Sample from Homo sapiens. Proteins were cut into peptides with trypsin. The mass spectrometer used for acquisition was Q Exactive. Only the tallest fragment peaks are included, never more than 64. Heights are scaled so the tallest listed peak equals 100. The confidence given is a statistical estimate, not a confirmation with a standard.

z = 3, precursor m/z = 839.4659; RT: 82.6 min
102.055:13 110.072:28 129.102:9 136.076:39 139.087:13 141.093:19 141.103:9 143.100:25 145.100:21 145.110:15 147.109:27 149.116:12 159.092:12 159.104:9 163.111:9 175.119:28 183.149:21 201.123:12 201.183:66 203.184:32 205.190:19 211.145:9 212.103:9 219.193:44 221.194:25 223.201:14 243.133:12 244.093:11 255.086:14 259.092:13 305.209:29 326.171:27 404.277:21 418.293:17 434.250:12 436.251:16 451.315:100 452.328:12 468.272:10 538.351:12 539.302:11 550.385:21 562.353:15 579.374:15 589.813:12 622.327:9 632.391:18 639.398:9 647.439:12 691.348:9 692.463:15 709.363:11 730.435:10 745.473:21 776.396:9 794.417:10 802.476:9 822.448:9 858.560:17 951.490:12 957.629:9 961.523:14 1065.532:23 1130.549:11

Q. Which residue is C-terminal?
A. K = lysine.

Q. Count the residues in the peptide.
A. It contains 18 residues.

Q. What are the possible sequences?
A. [iTRAQ8plex]-MWSIENIAFGSGGGLLQK[iTRAQ8plex] (99%)

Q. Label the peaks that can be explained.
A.
- y1+, 451.315
- b6+, 1065.532
- b1+, 436.251
- y3+, 692.463
- y2-NH3+, 562.353
- y2+, 579.374
- imm(E), 102.055
- b5+, 951.490
- imm(W), 159.092
- b3+, 709.363
- b2+, 622.327
- b3-H2O+, 691.348
- b4+, 822.448